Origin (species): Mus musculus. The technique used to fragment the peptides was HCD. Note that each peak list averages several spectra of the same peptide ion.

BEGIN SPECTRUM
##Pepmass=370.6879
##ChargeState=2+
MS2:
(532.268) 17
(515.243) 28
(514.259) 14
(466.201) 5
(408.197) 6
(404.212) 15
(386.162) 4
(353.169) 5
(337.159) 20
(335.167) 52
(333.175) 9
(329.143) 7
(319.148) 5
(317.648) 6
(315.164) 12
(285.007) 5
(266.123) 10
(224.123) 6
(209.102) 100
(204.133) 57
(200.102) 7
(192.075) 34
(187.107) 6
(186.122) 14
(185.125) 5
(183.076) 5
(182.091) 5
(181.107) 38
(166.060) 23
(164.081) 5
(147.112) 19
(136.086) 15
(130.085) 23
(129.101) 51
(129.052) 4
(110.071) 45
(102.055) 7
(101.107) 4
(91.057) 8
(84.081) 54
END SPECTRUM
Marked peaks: 147.112 = y1 +K, 204.133 = y2 +G, 333.175 = y3 +E, 404.212 = y4 +A, 532.268 = y5 +Q, 335.167 = y6^2 +H, 209.102 = b2 +AH, 337.159 = b3 +Q, 408.197 = b4 +A, 129.101 = y1-H2O, 130.085 = y1-NH3, 186.122 = y2-H2O, 187.107 = y2-NH3, 315.164 = y3-H2O, 514.259 = y5-H2O, 515.243 = y5-NH3, 319.148 = b3-H2O, 181.107 = a2, 200.102 = QA internal, 266.123 = HQ internal, 329.143 = QAE internal, 386.162 = QAEG internal, 466.201 = HQAE internal, 84.081 = K-NH3 immonium, 101.107 = K immonium, 102.055 = E immonium, 110.071 = H immonium
Putative peptide: AHQAEGK
Confidence in the match: confident
Modifications: none; Matched intensity: 83%; Bond coverage: 6 of 6; Source protein: Peroxiredoxin-5, mitochondrial (Prdx5, P99029); Protein's organism: Mus musculus; Residues the ladder does not order: none